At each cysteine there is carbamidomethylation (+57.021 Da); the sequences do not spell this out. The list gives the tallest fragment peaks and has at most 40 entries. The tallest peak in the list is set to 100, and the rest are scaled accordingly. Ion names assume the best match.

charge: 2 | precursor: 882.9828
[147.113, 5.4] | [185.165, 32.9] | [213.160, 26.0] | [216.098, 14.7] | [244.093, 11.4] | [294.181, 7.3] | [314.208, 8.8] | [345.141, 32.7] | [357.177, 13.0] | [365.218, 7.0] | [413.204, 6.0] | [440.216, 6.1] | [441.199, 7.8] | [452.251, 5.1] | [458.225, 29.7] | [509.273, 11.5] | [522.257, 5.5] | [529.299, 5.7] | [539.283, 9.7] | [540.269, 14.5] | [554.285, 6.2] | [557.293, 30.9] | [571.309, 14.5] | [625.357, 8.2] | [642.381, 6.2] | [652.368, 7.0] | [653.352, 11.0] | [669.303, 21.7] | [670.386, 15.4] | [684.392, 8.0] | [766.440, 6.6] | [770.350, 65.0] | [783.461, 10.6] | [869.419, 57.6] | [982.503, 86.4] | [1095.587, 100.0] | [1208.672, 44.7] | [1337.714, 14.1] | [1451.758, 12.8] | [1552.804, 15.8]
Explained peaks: y1 at 147.113, a2 at 185.165, b2 at 213.160, internal TN at 216.098, internal NE at 244.093, y2 at 294.181, b3 at 314.208, internal TNE at 345.141, internal NEI at 357.177, y3 at 365.218, y4 at 452.251, internal LTNE at 458.225, y5 at 509.273, a5 at 529.299, b5-H2O at 539.283, b5-NH3 at 540.269, b5 at 557.293, b6-H2O at 652.368, b6-NH3 at 653.352, y6 at 669.303, b7-NH3 at 766.440, y7 at 770.350, b7 at 783.461, y8 at 869.419, y9 at 982.503, y10 at 1095.587, y11 at 1208.672, y12 at 1337.714, y13 at 1451.758, y14 at 1552.804
Possible identities:
#1 VLTNEIILVTCGSAFK [almost certain, 99%]
PTMs: only the fixed ones
Formula: C79H133N19O24S
Mass error: +1.1 ppm
Bond coverage: 14 of 15
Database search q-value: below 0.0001
Protein match: Elongation factor G (fusA, Q7N9B2)
Organism: Photorhabdus laumondii
Measured neutral mass: 1763.951 Da

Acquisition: In terms of species, the sample is from Photorhabdus laumondii. The protease used was trypsin. Spectrometer: Q Exactive.